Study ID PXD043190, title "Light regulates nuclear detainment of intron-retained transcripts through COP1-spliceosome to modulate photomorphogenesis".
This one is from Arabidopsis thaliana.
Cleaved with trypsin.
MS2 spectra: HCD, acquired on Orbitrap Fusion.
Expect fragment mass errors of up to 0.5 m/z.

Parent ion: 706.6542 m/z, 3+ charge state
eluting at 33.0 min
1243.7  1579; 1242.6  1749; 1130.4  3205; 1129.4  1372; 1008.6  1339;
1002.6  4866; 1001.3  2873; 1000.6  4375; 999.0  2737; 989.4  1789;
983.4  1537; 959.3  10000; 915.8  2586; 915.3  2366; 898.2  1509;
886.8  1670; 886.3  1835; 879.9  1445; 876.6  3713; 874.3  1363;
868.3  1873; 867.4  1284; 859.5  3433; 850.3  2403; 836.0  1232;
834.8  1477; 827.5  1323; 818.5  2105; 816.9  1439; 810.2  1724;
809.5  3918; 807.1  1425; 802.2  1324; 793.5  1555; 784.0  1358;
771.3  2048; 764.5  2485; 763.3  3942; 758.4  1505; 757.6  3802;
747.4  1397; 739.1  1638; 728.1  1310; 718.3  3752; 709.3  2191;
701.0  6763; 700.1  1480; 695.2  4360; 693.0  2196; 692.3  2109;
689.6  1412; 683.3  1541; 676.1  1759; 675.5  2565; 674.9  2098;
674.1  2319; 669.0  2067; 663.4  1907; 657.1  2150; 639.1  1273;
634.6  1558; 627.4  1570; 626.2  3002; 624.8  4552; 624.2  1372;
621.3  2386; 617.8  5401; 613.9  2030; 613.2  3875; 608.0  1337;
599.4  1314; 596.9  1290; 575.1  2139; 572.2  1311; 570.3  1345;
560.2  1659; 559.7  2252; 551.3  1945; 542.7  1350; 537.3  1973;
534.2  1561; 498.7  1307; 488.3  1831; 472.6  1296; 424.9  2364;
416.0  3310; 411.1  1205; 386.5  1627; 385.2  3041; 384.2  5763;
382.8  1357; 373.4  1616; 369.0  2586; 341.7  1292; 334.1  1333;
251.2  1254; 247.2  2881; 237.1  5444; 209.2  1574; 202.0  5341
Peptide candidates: {"NSSAEHHILEDNSNSVHVE": 0.99}
Theoretical neutral mass: 2116.9410 Da | Mass error: -0.1 ppm | Share of listed intensity explained: 35% | Bond coverage: 14 of 18 | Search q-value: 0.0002 | Observed mass: 2116.941 Da | Residues whose order the peaks leave open: E5-H6, D11-N12, S13-N14, V18-E19
What each peak is:
247.2,y2
384.2,y3
570.3,y5
771.3,y7
1000.6,y9
1129.4,y10
1242.6,y11
879.9,y15^2
915.8,y16^2
959.3,y17^2
1002.6,y18^2
202.0,b2
626.2,b6
763.3,b7
876.6,b8
989.4,b9
559.7,b10^2
818.5,b15^2
624.8,b17^3
809.5,b15-18^2
701.0,prec-18^3
627.4,b6+i
764.5,b7+i
1243.7,y11+i